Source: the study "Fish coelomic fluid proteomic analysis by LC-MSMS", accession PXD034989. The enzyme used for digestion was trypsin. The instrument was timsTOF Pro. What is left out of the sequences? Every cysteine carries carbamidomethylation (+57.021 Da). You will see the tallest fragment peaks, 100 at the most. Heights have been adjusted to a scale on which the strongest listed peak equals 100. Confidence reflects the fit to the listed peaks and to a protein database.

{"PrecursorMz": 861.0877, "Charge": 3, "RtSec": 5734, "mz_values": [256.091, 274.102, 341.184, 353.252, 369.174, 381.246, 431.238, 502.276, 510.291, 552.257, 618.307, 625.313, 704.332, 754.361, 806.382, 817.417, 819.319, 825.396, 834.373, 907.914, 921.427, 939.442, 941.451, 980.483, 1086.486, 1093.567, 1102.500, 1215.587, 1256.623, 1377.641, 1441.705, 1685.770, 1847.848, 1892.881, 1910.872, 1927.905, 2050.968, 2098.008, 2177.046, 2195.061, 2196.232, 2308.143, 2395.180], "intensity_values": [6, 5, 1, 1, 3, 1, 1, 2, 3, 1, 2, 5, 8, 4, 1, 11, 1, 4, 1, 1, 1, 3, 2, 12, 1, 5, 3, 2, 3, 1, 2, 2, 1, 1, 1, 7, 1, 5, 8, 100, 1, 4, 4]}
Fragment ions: 256.091 is b3-H2O, 274.102 is b3, 369.174 is b4-H2O, 381.246 is int. LPGI, 431.238 is y3, 502.276 is y4, 510.291 is int. PGILE, 625.313 is int. PGILED, 704.332 is y6, 817.417 is y7, 907.914 is y15++, 980.483 is y8, 1093.567 is y9, 1256.623 is y10, 1441.705 is y12, 1685.770 is y14, 1910.872 is y16-NH3, 1927.905 is y16, 2098.008 is y18, 2177.046 is y19-H2O, 2195.061 is y19, 2308.143 is y20, 2395.180 is y21
Ranked matches:
  DASLPGILEDEANYLYISDAFHK | high, 99%
Elemental formula: C117H173N27O39; Error: +1.1 ppm; Bond coverage: 15 of 22; Measured neutral mass: 2580.241 Da